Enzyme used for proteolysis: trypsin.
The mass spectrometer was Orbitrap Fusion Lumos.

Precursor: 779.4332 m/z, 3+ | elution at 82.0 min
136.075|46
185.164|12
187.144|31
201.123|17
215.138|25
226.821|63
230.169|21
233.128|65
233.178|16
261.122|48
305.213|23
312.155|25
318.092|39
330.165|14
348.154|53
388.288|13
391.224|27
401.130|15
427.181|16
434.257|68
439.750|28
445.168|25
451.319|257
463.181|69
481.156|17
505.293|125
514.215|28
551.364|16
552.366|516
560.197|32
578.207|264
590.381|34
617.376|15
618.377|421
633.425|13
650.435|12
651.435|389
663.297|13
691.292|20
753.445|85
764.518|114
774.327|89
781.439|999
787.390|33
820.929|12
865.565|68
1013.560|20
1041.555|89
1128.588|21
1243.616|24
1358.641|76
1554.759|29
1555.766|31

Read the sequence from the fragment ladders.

The precursor ion (m/z 779.4332, charge 3+) has a neutral mass of 2335.278 Da.

The y series goes from the C-terminus, and its starting value is water plus a proton (19.018):
y1 451.319: +432.301 = K(+304.21)
y2 552.366: +101.047 = T
y3 651.435: +99.069 = V
y4 764.518: +113.083 = L/I
y5 865.565: +101.047 = T
MH+ - last y ion: 1470.72 = an unassigned stretch

In the b series, reading runs from the N-terminus and begins at a proton (1.007):
b1 434.257: +433.250 = E with the terminal +304.21
b2 505.293: +71.036 = A
b3 618.377: +113.084 = L/I
b4 781.439: +163.062 = Y
b6 1041.555: +260.116 = a mass that would fit L/I + M(+15.99), or P + Y
b7 1128.588: +87.033 = S
b8 1243.616: +115.028 = D
b9 1358.641: +115.025 = D

Between the cleavages of b 1358.641 and y 865.565, by the precursor mass: 113.09 = L/I

Result: [+304.2071]-EALY[260.116]SDDLTLVTK[+304.2071], incomplete where a mass is shown. L stands for leucine or isoleucine, which have the same mass.

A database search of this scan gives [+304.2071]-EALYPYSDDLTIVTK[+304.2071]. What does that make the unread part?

PY weighs 260.116, for the gap of 260.116.
Peptide mass: 2335.281 Da (calculated).

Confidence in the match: 99%
Identified fragments: [(136.075, "Y immonium"), (187.144, "LT-28 internal"), (201.123, "VT internal"), (215.138, "LT internal"), (233.128, "YP-28 internal"), (261.122, "YP internal"), (305.213, "cleaved tag"), (312.155, "DLT-18 internal"), (318.092, "SDD internal"), (330.165, "DLT internal"), (348.154, "PYS internal"), (434.257, "b(1)"), (451.319, "y(1)"), (463.181, "PYSD internal"), (481.156, "YSDD internal"), (505.293, "b(2)"), (552.366, "y(2)"), (578.207, "PYSDD internal"), (590.381, "a(3)"), (618.377, "b(3)"), (633.425, "y(3)-18"), (651.435, "y(3)"), (691.292, "PYSDDL internal"), (753.445, "a(4)"), (764.518, "y(4)"), (781.439, "b(4)"), (865.565, "y(5)"), (1013.560, "a(6)"), (1041.555, "b(6)"), (1128.588, "b(7)"), (1243.616, "b(8)"), (1358.641, "b(9)"), (1554.759, "b(11)-18"), (1555.766, "b(11)-18 13C")]